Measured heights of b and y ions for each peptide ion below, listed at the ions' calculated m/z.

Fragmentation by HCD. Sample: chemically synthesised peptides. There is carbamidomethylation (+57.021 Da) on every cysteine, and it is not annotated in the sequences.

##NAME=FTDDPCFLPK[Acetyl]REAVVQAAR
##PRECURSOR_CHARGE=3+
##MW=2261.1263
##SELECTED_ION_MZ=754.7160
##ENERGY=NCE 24
(249.12,16) [b2] (364.15,4) [b3] (479.18,18) [b4] (500.29,2) [y9++] (544.32,2) [y5] (576.23,1) [b5] (633.87,41) [y11++] (643.39,2) [y6] (690.41,17) [y12++] (714.43,2) [y7]
(736.26,2) [b6] (763.94,12) [y13++] (843.96,10) [y14++] (883.33,2) [b7] (892.49,100) [y15++] (950.00,14) [y16++] (996.41,6) [b8] (1007.51,49) [y17++] (1058.04,12) [y18++]
//

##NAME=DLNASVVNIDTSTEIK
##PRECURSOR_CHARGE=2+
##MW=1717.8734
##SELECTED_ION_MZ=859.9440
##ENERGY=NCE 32
(147.11,13) [y1] (229.12,39) [b2] (260.20,12) [y2] (343.16,66) [b3] (389.24,7) [y3] (414.20,35) [b4] (490.29,11) [y4] (501.23,13) [b5] (577.32,12) [y5] (600.30,6) [b6]
(678.37,28) [y6] (699.37,6) [b7] (793.39,50) [y7] (906.48,22) [y8] (1020.52,65) [y9] (1119.59,100) [y10] (1218.66,40) [y11] (1305.69,58) [y12] (1490.77,4) [y14]
//

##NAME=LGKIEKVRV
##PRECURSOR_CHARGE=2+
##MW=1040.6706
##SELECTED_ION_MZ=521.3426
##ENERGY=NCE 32
(118.09,23) [y1] (171.11,10) [b2] (274.19,9) [y2] (299.21,19) [b3] (373.26,7) [y3] (412.29,33) [b4] (436.29,43) [y7++] (462.80,8) [b8++] (464.80,65) [y8++] (501.35,22) [y4]
(541.33,7) [b5] (630.39,94) [y5] (743.48,100) [y6] (928.59,17) [y8]
//